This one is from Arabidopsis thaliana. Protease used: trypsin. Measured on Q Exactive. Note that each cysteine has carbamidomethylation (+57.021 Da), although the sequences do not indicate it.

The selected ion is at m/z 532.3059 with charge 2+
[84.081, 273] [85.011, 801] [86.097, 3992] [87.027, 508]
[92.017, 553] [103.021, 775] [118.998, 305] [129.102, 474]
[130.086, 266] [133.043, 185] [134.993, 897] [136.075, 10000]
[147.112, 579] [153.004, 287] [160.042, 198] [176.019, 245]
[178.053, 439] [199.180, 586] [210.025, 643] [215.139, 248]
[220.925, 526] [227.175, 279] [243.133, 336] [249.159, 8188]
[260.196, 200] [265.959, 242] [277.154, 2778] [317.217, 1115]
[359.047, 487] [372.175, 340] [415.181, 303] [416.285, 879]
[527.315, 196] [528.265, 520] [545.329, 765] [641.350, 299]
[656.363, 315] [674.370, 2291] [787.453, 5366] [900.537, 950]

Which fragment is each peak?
{"y1 +K": 147.112, "y2 +I": 260.196, "y3 +G": 317.217, "y4 +V": 416.285, "y5 +E": 545.329, "y6 +E": 674.370, "y7 +I": 787.453, "y8 +L": 900.537, "b2 +YL": 277.154, "y1-H2O": 129.102, "y1-NH3": 130.086, "y5-H2O": 527.315, "y6-H2O": 656.363, "a2": 249.159, "internal-LI-CO": 199.180, "internal-IE-CO": 215.139, "internal-LI": 227.175, "internal-IE": 243.133, "internal-IEE": 372.175, "internal-EEVG": 415.181, "immonium K-NH3": 84.081, "immonium L/I": 86.097, "immonium Y": 136.075}

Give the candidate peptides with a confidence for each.
YLIEEVGIK - 99%

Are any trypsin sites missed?
Zero.

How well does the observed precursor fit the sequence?
Expected m/z 532.3053; deviation +1.1 ppm.